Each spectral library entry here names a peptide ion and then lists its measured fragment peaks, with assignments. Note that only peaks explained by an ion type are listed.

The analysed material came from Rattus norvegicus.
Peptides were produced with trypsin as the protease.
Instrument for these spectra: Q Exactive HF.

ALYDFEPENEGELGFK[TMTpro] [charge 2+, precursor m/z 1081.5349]
120.081 17 F immonium
136.076 37 Y immonium
157.134 21 a2
185.129 16 b2
199.108 5 int. EP-CO
226.082 2 int. EN-H2O
227.103 9 int. EP
235.108 8 int. DF-CO
244.093 5 int. EN
249.124 3 int. FE-CO
263.103 9 int. DF
277.119 12 int. FE
279.098 16 int. YD
305.215 7 whole tag
341.146 12 int. PEN
348.192 4 b3
392.146 10 int. DFE
392.181 8 int. LYD
426.166 11 int. YDF
447.224 4 int. ELGF
451.320 44 y1
463.219 14 b4
470.188 13 int. EPEN
527.211 4 int. PENEG
555.209 6 int. YDFE
582.293 6 a5
598.389 24 y2
610.287 4 b5
655.410 87 y3
656.253 10 int. PENEGE
739.332 3 b6
768.494 54 y4
879.525 3 y5-H2O
897.538 11 y5
936.548 3 y6-H2O
954.559 49 y6
1065.592 6 y7-H2O
1083.602 18 y7
1180.626 3 y8-NH3
1197.644 21 y8
1308.675 3 y9-H2O
1326.689 7 y9
1405.724 15 y10-H2O
1423.740 100 y10
1534.768 5 y11-H2O
1552.781 7 y11
Certainty: 99%